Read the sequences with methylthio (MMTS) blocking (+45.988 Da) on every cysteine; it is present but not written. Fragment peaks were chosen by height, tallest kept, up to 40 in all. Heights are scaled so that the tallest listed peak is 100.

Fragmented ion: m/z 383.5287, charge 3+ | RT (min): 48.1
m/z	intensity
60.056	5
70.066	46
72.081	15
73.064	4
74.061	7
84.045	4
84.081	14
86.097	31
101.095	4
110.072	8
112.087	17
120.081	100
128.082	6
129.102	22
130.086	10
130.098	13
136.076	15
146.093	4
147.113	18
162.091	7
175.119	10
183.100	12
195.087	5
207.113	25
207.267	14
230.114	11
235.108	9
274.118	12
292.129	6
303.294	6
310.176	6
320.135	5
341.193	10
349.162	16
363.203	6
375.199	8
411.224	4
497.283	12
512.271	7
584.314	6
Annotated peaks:
y1 147.113
y1++ 74.061
y2 310.176
y3 411.224
y4 512.271
b2 195.087
y1-H2O 129.102
y1-NH3 130.086
immonium P 70.066
immonium K-NH3 84.081
immonium H 110.072
immonium F 120.081
immonium Y 136.076
Peptide matches:
1. GHTPPFTTYK	98%
Mods: none | Elemental formula: C54H77N13O15 | Calculated mass: 1147.5662 Da | Precursor error: -1.7 ppm | Bond coverage: 5 of 9 | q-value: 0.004 | Protein: Zinc finger, C3H1-type containing (Zfc3h1, B2RT41) | Protein positions: 1277-1286 | Measured neutral mass: 1147.564 Da

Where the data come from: The sample originates from Mus musculus. Sample conditions: strain: TSGFP trophoblast stem cell line; material: trophoblast stem cells; genotype: Tbl1x-3xFlag overexpression; treatment: PD0325901; dose: 3 µM; extract: anti-FLAG co-immunoprecipitation of nuclear extract, on-bead digest; method: Q Exactive HF. The digest was prepared with trypsin. Fragmentation technique: HCD.